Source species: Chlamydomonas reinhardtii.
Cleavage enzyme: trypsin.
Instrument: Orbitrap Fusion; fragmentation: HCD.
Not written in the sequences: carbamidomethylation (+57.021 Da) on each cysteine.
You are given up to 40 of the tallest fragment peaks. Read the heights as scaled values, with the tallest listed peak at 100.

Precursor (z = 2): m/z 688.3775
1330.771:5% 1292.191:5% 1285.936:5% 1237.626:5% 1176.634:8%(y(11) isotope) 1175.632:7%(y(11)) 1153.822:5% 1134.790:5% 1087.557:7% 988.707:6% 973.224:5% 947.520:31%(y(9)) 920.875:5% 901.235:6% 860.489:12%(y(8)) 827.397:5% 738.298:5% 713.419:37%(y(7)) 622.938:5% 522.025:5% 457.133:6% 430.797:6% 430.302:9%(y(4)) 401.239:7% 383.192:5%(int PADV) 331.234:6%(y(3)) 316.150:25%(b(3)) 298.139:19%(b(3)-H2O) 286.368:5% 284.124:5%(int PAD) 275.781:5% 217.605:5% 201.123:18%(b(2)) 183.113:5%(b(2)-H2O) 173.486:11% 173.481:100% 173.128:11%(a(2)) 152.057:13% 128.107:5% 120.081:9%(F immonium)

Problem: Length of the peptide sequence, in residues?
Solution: The peptide has 13 residues.

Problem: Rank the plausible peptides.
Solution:
#1 VTDISFPADVALK 99%

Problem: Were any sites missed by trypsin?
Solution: No, none.

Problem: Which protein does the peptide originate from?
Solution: dihydropyrimidine dehydrogenase (NADP(+)) (CHLRE_13g578750v5, A0A2K3D064), residues 238 to 250.

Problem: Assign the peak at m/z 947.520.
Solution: You are looking at y(9) at m/z 947.520, which corresponds to the last 9 residues (SFPADVALK), charge 1+.

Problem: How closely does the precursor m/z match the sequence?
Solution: With a calculated m/z of 688.3770, the error comes to +0.7 ppm.